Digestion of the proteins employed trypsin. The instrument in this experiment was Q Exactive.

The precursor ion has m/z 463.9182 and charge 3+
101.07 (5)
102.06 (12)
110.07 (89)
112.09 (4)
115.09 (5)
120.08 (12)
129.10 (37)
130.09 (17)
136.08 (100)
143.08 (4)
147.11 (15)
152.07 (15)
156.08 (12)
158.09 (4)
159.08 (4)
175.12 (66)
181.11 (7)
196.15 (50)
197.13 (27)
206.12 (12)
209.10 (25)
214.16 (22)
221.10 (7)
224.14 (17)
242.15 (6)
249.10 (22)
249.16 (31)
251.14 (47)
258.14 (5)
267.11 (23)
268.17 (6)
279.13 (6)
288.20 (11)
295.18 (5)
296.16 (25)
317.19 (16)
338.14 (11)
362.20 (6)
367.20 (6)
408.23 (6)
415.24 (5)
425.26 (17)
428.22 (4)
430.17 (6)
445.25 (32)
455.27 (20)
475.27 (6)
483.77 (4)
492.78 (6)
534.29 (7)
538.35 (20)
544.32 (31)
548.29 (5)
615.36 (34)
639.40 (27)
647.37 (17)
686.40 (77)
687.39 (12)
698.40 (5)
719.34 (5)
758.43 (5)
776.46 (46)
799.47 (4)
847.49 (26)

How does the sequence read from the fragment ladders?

Taking the precursor at m/z 463.9182 with its charge of 3+, we get a neutral mass of 1388.733 Da.

y fragments, read from the C-terminus, starting with one water and one proton (19.018):
y1 175.12: +156.10 = R
y2 288.20: +113.08 = L/I
y3 425.26: +137.06 = H
y4 538.35: +113.09 = L/I
y5 639.40: +101.05 = T
y6 776.46: +137.06 = H
y7 847.49: +71.03 = A
Subtracting the last y ion from MH+: 542.25 = a gap, left open

Putting the steps together: <542.25>AHTLHLR. This is not a full sequence. Leu and Ile weigh the same, so both are written L.

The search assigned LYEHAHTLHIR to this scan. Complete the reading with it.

- LYEH: calculated 542.249, observed 542.25
The whole peptide comes to 1388.731 Da, against 1388.733 measured.

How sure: 99%
Explained peaks:
102.06	immonium E
110.07	immonium H
112.09	immonium R-17
136.08	immonium Y
158.09	y1-17
175.12	y1
249.16	a2
288.20	y2
338.14	internal EHA
408.23	y3-17
415.24	y7-18^2
425.26	y3
430.17	internal YEH
483.77	y8-18^2
492.78	y8^2
538.35	y4
548.29	y9-18^2
639.40	y5
776.46	y6
847.49	y7